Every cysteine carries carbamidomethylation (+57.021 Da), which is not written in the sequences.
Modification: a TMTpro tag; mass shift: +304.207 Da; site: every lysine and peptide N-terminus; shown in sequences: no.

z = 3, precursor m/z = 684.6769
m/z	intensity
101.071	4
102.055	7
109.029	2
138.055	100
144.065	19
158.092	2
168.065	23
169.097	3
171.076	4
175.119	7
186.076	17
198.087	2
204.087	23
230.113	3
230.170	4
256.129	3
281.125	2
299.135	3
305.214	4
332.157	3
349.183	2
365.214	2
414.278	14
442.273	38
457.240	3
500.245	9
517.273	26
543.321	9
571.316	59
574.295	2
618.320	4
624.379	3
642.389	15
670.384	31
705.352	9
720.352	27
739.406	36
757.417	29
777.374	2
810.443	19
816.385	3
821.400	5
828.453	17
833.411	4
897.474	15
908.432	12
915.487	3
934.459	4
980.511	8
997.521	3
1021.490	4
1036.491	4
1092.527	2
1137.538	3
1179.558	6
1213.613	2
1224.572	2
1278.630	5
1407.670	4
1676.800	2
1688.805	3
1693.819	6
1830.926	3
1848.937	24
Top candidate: HEVSASTQSTPASSR plus O-linked sugar of composition HexNAc1 (+203.079 Da), site not determined
Confidence: high
Observed mass: 2051.009 Da
Fragment annotation:
101.071: Imm-Q
102.055: Imm-E
138.055: HexNAc fragment
144.065: HexNAc fragment
158.092: y1-NH3
168.065: HexNAc-2H2O
169.097: internal-PA
175.119: y1
186.076: HexNAc-H2O
204.087: HexNAc
230.113: internal-TQ
256.129: internal-PAS
305.214: tag ion
332.157: y3-NH3
349.183: y3
414.278: a1
442.273: b1
500.245: y5-NH3
517.273: y5
543.321: a2
571.316: b2
618.320: y6
642.389: a3
670.384: b3
705.352: y7
739.406: b4-H2O
757.417: b4
810.443: b5-H2O
816.385: y8-NH3
828.453: b5
833.411: y8
897.474: b6-H2O
915.487: b6
934.459: y9
1021.490: y10
1092.527: y11
1179.558: y12
1213.613: b9-H2O
1278.630: y13
1407.670: y14
1848.937: Y0

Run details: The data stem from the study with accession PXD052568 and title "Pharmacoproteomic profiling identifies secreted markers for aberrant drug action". The sample material stems from Homo sapiens. Sample details: strain: HepaRG. The enzyme used for digestion was trypsin.